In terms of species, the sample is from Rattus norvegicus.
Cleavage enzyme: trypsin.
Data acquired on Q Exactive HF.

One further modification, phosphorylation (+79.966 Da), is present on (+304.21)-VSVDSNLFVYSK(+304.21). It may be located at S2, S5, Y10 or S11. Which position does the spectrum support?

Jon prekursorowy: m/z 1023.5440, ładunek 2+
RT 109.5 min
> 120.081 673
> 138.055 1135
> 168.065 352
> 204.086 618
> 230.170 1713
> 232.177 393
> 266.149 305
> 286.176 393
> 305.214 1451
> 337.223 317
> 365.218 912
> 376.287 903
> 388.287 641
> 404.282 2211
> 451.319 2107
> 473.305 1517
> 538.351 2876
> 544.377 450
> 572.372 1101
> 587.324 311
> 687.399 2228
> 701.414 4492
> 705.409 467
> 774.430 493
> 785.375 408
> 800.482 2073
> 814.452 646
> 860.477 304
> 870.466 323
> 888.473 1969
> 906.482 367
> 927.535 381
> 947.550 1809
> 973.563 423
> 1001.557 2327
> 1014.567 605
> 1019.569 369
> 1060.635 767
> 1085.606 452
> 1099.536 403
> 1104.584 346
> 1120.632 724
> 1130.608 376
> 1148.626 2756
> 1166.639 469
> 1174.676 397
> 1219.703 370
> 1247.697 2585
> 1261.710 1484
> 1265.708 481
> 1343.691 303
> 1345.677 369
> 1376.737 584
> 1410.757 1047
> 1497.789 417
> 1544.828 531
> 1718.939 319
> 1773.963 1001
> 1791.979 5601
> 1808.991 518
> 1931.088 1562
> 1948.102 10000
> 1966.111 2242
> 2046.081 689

The site of modification is S2; the peptide is (+304.21)-VS(+79.97)VDSNLFVYSK(+304.21). The signal assigned to b4 at 785.375, y8 at 1261.710 and y9 at 1376.737 is compatible with S2 and not with S5. Checked against y3 at 701.414, y4 at 800.482 and y5 at 947.550: S2 fits, no fit for Y10. A modification at S2 accounts for y2 at 538.351, y3 at 701.414 and y4 at 800.482, whereas one at S11 does not.

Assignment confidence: 0.99
Matched peaks: {"y1 +K(+304.21)": 451.319, "y2 +S": 538.351, "y3 +Y": 701.414, "y4 +V": 800.482, "y5 +F": 947.550, "y6 +L": 1060.635, "y7 +N": 1174.676, "y8 +S": 1261.710, "y9 +D": 1376.737, "b1 +(+304.21)-V": 404.282, "b4 +S(+79.97)VD": 785.375, "b7 +SNL": 1099.536, "b9 +FV": 1345.677, "y11-H3PO4": 1544.828, "b2-H3PO4": 473.305, "b3-H3PO4": 572.372, "b4-H3PO4": 687.399, "b5-H3PO4": 774.430, "b6-H3PO4": 888.473, "b7-H3PO4": 1001.557, "b8-H3PO4": 1148.626, "b9-H3PO4": 1247.697, "b10-H3PO4": 1410.757, "b11-H3PO4": 1497.789, "a1": 376.287, "parent": 2046.081, "imm F": 120.081, "whole tag": 305.214}